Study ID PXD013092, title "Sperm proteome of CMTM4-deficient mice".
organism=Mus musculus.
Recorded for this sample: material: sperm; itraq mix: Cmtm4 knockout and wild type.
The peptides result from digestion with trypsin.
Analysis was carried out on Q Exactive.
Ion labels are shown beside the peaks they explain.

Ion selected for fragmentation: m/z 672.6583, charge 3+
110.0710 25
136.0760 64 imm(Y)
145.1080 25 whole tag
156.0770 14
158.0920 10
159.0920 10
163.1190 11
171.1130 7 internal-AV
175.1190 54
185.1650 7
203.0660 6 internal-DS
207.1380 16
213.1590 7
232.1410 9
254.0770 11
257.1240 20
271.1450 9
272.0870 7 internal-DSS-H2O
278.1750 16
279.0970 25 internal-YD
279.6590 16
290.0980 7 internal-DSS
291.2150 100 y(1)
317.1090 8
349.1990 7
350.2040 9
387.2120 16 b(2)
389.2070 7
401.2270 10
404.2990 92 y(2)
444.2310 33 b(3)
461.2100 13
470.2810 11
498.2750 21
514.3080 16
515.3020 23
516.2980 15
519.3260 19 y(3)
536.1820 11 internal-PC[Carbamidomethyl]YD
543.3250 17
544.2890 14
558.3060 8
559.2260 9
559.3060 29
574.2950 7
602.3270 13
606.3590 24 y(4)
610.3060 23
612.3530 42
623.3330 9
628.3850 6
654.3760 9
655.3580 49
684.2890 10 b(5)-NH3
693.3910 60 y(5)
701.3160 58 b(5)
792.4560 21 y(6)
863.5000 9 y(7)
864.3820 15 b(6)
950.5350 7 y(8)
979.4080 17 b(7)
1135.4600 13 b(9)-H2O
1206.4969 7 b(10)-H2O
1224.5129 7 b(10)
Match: [iTRAQ4plex]-NQGPC[Carbamidomethyl]YDSSAVSSDIK[iTRAQ4plex]
Certainty: very strong
Modifications: an iTRAQ 4-plex tag on the N-terminus, carbamidomethylation on C5 and an iTRAQ 4-plex tag on K16 | Precursor error: +1.0 ppm | Share of listed intensity explained: 52% | Bonds covered: 13 of 15 | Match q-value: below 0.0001